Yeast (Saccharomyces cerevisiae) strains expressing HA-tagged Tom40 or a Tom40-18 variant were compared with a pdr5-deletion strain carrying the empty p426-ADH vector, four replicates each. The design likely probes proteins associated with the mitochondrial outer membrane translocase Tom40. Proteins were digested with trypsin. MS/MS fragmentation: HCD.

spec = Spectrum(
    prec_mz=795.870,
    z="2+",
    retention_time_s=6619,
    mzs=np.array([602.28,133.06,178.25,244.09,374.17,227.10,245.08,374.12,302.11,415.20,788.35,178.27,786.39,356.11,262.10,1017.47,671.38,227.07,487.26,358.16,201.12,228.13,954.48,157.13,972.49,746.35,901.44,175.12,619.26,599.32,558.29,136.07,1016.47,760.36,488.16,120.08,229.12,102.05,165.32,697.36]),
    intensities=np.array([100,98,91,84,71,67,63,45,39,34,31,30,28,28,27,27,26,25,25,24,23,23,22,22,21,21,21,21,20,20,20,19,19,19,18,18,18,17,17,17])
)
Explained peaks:
  133.06 y1
  262.10 y2
  619.26 y5
  558.29 b5
  671.38 b6
  786.39 b7
  972.49 b8
  244.09 y2-18
  245.08 y2-17
  374.12 y3-17
  488.16 y4-18
  954.48 b8-18
  157.13 a2
  358.16 int LDE
  374.17 int PEF
  415.20 int LDW
  487.26 int PEFL
  602.28 int PEFLD
  102.05 immonium E
  120.08 immonium F
Best hit: LAPEFLDWLDEEN - very high, 99%
Modified residues: none; Elemental formula: C73H103N15O25; Backbone bonds with an ion: 6 of 12; Neutral mass: 1589.725 Da; Peptide ends: one end was not made by the enzyme; Order taken from the database: L1-F5, L9-E11